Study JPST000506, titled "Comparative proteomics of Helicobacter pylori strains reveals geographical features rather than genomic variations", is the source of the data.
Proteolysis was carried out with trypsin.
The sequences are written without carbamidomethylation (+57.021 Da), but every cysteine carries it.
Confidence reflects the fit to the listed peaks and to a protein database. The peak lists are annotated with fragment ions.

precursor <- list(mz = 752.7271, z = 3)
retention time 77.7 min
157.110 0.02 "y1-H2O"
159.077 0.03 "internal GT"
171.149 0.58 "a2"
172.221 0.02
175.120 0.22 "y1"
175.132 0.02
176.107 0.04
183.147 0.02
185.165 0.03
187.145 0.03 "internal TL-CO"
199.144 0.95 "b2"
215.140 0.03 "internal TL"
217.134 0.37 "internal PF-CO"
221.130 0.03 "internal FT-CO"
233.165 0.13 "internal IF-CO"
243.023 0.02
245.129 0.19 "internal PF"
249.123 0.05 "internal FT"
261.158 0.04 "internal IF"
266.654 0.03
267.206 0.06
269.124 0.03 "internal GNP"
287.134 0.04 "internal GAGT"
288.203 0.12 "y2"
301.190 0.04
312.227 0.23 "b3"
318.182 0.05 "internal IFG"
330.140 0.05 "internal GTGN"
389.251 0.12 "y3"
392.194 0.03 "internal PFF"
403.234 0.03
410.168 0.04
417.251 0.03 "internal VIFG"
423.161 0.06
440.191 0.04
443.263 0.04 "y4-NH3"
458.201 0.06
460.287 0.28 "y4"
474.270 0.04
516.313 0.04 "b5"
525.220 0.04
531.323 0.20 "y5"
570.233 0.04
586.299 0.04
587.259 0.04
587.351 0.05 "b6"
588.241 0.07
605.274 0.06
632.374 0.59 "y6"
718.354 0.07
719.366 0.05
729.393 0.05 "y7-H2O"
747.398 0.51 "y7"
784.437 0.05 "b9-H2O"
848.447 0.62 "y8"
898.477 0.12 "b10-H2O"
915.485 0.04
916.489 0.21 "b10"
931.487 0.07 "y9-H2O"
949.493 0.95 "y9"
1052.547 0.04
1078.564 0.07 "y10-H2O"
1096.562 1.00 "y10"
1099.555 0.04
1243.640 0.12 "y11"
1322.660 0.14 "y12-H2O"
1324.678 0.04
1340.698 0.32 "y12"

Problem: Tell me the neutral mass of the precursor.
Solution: 2255.159 Da, found by subtracting 1.00728 from the m/z and multiplying the difference by 3.

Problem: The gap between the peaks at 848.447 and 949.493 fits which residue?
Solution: The interval measures 101.046 and matches threonine (T), residue mass 101.048.

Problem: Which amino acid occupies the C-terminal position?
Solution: Arginine (R).

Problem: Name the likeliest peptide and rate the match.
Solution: VVIFGAGTGNPFFTTDTAATLR
Certainty: firm, 99%